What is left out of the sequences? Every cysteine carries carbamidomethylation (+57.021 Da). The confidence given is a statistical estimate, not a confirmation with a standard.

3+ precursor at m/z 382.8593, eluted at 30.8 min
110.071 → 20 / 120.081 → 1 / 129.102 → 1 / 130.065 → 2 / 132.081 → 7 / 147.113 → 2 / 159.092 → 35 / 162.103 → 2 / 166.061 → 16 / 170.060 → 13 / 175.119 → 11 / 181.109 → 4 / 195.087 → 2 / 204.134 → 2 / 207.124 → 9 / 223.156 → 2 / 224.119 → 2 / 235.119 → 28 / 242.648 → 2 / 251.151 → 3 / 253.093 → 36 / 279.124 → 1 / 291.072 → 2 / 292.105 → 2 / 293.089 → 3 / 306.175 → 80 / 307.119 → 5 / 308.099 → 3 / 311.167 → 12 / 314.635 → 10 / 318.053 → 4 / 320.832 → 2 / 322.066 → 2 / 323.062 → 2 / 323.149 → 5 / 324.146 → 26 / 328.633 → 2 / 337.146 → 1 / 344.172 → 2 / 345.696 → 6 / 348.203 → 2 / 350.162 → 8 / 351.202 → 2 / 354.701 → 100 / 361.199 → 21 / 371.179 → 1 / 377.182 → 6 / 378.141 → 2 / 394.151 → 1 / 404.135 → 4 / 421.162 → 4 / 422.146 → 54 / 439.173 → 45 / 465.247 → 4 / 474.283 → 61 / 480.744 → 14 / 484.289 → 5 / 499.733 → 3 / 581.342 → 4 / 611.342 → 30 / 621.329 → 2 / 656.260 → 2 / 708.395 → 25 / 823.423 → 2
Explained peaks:
175.119: y1
361.199: y2
474.283: y3
611.342: y4
306.175: y4^2+
708.395: y5
354.701: y5^2+
823.423: y6
480.744: y7^2+
320.832: y7^3+
324.146: b2
439.173: b3
337.146: b5^2+
344.172: y2-NH3
421.162: b3-H2O
377.182: prec-NH3^3+
207.124: internal-PH-CO
223.156: internal-HL-CO
235.119: internal-PH
251.151: internal-HL
253.093: internal-HD
348.203: internal-PHL
110.071: imm H
159.092: imm W
Potential peptides:
1. WHDPHLWR (high, 99%)
Mods: none
Precursor mass error: +3.6 ppm
Matched intensity: 73%
Bond coverage: 7 of 7
Organism: Homo sapiens
Order taken from the database: none

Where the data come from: The sample was sourced from Homo sapiens. Sample conditions: clinical group: histologically normal; time: adult; material: kidney; extract: basic reversed-phase peptide fractionation; method: basic reversed-phase fractionation, LTQ Orbitrap Velos; fraction: 19. Ion dissociation was performed by HCD.